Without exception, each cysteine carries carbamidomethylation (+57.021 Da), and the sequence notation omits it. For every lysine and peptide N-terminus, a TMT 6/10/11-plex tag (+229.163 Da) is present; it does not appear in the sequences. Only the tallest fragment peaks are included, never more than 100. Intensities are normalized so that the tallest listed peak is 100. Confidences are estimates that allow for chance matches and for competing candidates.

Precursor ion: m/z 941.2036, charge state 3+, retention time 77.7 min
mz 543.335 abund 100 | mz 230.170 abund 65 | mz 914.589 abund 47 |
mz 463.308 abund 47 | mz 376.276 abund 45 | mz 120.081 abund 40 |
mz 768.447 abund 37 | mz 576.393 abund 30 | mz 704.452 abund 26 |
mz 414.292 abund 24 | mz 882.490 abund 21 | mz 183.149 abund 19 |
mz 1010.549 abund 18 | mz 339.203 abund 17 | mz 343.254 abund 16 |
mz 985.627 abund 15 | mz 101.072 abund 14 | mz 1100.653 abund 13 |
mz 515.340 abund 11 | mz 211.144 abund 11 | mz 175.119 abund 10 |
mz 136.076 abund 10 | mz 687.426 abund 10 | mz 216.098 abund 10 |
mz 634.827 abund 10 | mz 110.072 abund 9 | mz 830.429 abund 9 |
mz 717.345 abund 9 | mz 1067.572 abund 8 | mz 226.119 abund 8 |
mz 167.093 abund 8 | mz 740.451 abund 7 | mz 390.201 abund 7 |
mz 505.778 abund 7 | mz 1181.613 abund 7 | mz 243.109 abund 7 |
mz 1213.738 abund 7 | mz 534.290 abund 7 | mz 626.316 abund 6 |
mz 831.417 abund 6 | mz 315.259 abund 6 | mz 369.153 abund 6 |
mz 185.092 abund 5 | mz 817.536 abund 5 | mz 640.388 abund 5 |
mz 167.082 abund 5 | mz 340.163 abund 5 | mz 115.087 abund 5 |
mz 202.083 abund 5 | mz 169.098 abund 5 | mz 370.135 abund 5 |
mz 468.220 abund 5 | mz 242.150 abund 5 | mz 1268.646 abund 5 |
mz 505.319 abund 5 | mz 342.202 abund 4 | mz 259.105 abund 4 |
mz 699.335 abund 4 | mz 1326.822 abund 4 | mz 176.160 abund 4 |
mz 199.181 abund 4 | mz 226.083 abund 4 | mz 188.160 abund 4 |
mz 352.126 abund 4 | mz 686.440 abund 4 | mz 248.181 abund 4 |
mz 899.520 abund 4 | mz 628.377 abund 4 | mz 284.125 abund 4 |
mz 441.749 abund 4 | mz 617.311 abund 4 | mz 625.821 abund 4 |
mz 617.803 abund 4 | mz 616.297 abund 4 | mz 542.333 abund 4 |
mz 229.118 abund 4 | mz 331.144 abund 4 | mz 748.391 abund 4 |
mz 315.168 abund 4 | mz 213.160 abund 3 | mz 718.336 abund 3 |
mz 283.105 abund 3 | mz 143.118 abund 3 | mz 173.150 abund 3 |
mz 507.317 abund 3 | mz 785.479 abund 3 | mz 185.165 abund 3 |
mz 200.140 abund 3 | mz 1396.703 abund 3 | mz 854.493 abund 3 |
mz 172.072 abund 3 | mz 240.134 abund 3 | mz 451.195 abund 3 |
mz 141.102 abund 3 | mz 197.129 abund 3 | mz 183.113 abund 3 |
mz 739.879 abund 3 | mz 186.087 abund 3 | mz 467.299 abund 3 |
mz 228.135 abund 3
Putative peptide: LAEPQNQGNSQVLLDAPIQLSK
Est. probability: 99%
Other contenders: -
Calculated mass: 2820.5751 Da
Intensity explained: 73%
Cleavages seen: 21 of 21
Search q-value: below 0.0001
Protein match: ATP-binding cassette sub-family F member 3 (Abcf3, Q8K268)
Position in protein: 74-95
Identified fragments:
Q immonium: 101.072
int. AP-CO: 141.102
int. AP: 169.098
int. GN: 172.072
int. PI-CO: 183.149
int. VL-CO: 185.165
int. QG: 186.087
int. QV-CO: 200.140
int. NS: 202.083
int. PI: 211.144
int. VL: 213.160
int. SQ: 216.098
int. PQ: 226.119
int. QV: 228.135
int. LD: 229.118
tag ion: 230.170
int. IQ: 242.150
int. QN: 243.109
int. GNS: 259.105
int. DAP: 284.125
int. SQV: 315.168
a1: 315.259
int. PIQ: 339.203
int. PQN: 340.163
int. LLD: 342.202
b1: 343.254
y1: 376.276
b2: 414.292
y2: 463.308
int. PQNQ: 468.220
a3: 515.340
b3: 543.335
y3: 576.393
b4: 640.388
y4-H2O: 686.440
y4-NH3: 687.426
y4: 704.452
a5: 740.451
b5: 768.447
y5: 817.536
a6: 854.493
b6: 882.490
y6: 914.589
y7: 985.627
b7: 1010.549
b8: 1067.572
y8: 1100.653
b9: 1181.613
y9: 1213.738
b10: 1268.646
y10: 1326.822
b11: 1396.703

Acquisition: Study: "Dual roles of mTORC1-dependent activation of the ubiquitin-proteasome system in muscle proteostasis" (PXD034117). This sample is of Mus musculus origin. Conditions of this sample: material: skeletal muscle. enzyme=trypsin. Analysis was carried out on Q Exactive HF.